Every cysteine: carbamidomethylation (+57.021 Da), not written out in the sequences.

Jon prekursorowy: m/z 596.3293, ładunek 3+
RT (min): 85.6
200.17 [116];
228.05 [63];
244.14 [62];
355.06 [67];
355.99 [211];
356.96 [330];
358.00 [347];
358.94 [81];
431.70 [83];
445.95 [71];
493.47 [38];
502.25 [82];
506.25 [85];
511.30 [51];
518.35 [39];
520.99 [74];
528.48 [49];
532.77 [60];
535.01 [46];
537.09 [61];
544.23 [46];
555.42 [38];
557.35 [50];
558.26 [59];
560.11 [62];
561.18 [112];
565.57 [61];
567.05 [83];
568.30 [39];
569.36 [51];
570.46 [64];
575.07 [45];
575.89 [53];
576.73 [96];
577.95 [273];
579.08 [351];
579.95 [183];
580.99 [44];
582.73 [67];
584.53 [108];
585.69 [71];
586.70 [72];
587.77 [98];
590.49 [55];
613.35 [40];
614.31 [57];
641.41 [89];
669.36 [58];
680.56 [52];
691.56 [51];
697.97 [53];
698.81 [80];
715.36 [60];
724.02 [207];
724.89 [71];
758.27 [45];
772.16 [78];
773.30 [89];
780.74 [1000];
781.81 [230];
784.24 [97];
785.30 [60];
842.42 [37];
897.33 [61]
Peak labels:
| m/z | ion |
|---|---|
| 780.74 | y13(2+) |
| 724.02 | y12(2+) |
| 200.17 | a2 |
| 784.24 | y6 |
| 641.41 | b11(2+) |
| 506.25 | y4 |
| 502.25 | b9(2+) |
| 228.05 | b2 |
| 244.14 | y2 |
| 897.33 | y7 |
| 785.30 | y6+i |
| 669.36 | y5 |
| 555.42 | y9(2+) |
Putative IDs:
1. NLLSLHVLLDYFDPK, 0.99
Mods: none; Formula: C85H131N19O23; Calculated monoisotopic mass: 1785.9665 Da; Error: -0.3 ppm; Bonds covered: 8 of 14; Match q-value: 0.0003; Order taken from the database: N1-L2, S4-H6, V7-L8, F12-D13, P14-K15

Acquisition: Proteins were proteolysed with trypsin. The method of fragmentation was CID. Fragments were measured at unit resolution, so match them within 0.5 m/z.